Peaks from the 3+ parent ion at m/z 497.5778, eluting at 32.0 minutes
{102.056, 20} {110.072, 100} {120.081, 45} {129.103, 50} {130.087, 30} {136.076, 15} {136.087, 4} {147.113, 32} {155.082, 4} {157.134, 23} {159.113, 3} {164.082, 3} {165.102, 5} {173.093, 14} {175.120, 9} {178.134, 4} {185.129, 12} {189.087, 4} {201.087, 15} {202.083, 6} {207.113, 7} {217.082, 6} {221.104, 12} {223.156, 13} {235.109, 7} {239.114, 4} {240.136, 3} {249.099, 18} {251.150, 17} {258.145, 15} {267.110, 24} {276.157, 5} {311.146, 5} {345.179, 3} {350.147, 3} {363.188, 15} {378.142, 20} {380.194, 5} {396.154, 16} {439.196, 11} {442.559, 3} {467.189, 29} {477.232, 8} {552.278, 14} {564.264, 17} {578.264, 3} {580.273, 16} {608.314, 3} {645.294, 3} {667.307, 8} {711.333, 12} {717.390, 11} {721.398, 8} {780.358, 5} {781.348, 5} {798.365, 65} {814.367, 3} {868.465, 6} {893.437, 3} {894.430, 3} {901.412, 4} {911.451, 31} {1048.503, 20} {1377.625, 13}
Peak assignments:
mz,ion
147.113,y1 +K
276.157,y2 +E
363.188,y3 +S
477.232,y4 +N
564.264,y5 +S
711.333,y6 +F
798.365,y7 +S
911.451,y8 +L
1048.503,y9 +H
1377.625,y12 +AEE
185.129,b2 +IA
580.273,b5 +EEH
129.103,y1-H2O
130.087,y1-NH3
258.145,y2-H2O
345.179,y3-H2O
173.093,y3-H2O(2+)
780.358,y7-H2O
893.437,y8-H2O
894.430,y8-NH3
645.294,y11-NH3(2+)
157.134,a2
552.278,a5
189.087,int SE-CO
201.087,int AE
202.083,int SN
207.113,int SF-CO
217.082,int SE
223.156,int HL-CO
235.109,int SF
239.114,int EH-CO
249.099,int EH-H2O
251.150,int HL
267.110,int EH
378.142,int EEH-H2O
380.194,int EHL
396.154,int EEH
467.189,int AEEH
102.056,imm E
110.072,imm H
120.081,imm F
What it could be:
1. IAEEHLSFSNSEK | 0.99
Formula: C64H99N17O24
Precursor error: +4.5 ppm
Share of listed intensity explained: 85%
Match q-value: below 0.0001

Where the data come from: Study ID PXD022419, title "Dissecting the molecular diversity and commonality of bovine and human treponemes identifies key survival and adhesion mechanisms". Sample conditions: material: cell pellet. The protease here was trypsin. Data acquired on Q Exactive.